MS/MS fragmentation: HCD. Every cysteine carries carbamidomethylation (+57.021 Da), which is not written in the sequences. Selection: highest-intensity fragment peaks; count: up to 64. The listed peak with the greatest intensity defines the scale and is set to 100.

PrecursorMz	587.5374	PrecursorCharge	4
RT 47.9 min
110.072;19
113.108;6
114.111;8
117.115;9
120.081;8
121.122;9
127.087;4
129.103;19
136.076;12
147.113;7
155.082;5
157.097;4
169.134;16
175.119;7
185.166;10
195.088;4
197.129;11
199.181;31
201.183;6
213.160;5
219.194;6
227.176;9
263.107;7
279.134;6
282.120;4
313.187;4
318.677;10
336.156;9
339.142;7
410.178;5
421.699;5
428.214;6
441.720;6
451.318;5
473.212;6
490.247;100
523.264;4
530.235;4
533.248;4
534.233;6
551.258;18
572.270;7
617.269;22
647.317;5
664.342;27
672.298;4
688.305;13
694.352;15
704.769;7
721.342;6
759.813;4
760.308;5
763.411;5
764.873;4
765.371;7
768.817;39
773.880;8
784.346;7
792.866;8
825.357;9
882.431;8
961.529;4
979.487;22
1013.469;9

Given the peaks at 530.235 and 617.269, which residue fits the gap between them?
Observed difference: 87.034. Matching residue: serine (S). Residue mass: 87.032.

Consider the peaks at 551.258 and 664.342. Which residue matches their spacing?
The observed gap, 113.084, agrees with the residue mass of leucine or isoleucine (L/I), 113.084.

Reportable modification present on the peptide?
No.

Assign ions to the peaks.
110.072 -> immonium H; 136.076 -> immonium Y; 279.134 -> y2; 282.120 -> internal SGH; 313.187 -> internal PSK; 336.156 -> y3; 339.142 -> internal SGHG; 428.214 -> internal PSKD; 473.212 -> y4; 523.264 -> a5; 530.235 -> y5; 533.248 -> b5-18; 534.233 -> b5-17; 551.258 -> b5; 617.269 -> y6; 647.317 -> b6-17; 664.342 -> b6; 688.305 -> y7; 763.411 -> b7; 764.873 -> b15-18^2; 765.371 -> b15-17^2; 773.880 -> b15^2; 792.866 -> y16^2; 1013.469 -> y10

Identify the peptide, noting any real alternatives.
QDHGLIVSGPSKDPDLASGHGPY (99%)

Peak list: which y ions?
y2, y3, y4, y5, y6, y7, y10 and y16.

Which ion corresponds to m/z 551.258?
m/z 551.258 is due to b5, that is, the first 5 residues (QDHGL), charge 1+.

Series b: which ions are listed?
b5, b6, b7 and b15.

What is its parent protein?
Cadherin-16 (CDH16, O75309), residues 680 to 702.